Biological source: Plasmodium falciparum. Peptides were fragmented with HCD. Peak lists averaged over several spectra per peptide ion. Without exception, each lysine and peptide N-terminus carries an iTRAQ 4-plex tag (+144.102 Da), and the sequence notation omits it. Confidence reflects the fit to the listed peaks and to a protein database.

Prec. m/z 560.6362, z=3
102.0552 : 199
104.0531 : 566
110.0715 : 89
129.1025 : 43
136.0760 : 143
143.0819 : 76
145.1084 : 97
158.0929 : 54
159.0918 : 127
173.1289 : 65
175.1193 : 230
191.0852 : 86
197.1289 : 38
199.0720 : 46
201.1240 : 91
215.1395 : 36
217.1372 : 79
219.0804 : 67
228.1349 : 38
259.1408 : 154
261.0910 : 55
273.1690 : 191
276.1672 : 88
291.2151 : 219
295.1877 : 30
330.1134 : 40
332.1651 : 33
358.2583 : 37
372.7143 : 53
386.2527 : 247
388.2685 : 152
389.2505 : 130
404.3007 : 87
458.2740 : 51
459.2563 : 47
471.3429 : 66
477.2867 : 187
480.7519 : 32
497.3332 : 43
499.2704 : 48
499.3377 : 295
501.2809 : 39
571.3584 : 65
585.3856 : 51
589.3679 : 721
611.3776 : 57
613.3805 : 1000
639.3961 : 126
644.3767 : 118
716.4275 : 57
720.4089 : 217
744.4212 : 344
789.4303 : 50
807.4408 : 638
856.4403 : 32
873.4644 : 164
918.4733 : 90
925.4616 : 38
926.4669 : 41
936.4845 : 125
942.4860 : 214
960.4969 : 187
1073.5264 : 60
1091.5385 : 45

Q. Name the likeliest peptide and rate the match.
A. {"QLLNMESMISLTR": "99%"}

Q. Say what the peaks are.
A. 102.0552 -> immonium E, 104.0531 -> immonium M, 145.1084 -> whole tag, 158.0929 -> y1-NH3+, 173.1289 -> int IS-CO, 175.1193 -> y1+, 191.0852 -> int SM-CO, 197.1289 -> int LT-H2O, 201.1240 -> int IS, 215.1395 -> int LT, 219.0804 -> int SM, 228.1349 -> int LN, 259.1408 -> y2-NH3+, 261.0910 -> int ME, 273.1690 -> b1+, 276.1672 -> y2+, 295.1877 -> y5++, 332.1651 -> int SMI, 358.2583 -> a2+, 386.2527 -> b2+, 389.2505 -> y3+, 458.2740 -> y4-H2O+, 459.2563 -> y4-NH3+, 471.3429 -> a3+, 499.3377 -> b3+, 571.3584 -> y5-H2O+, 585.3856 -> a4+, 589.3679 -> y5+, 613.3805 -> b4+, 716.4275 -> a5+, 720.4089 -> y6+, 744.4212 -> b5+, 789.4303 -> y7-H2O+, 807.4408 -> y7+, 856.4403 -> b6-NH3+, 873.4644 -> b6+, 918.4733 -> y8-H2O+, 936.4845 -> y8+, 942.4860 -> b7-H2O+, 960.4969 -> b7+, 1073.5264 -> b8-H2O+, 1091.5385 -> b8+

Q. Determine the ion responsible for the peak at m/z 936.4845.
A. At m/z 936.4845: y8+, corresponding to the last 8 residues (ESMISLTR), charge 1+.

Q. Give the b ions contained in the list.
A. b1, b2, b3, b4, b5, b6, b7 and b8.

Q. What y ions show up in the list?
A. y1, y2, y3, y5, y6, y7 and y8.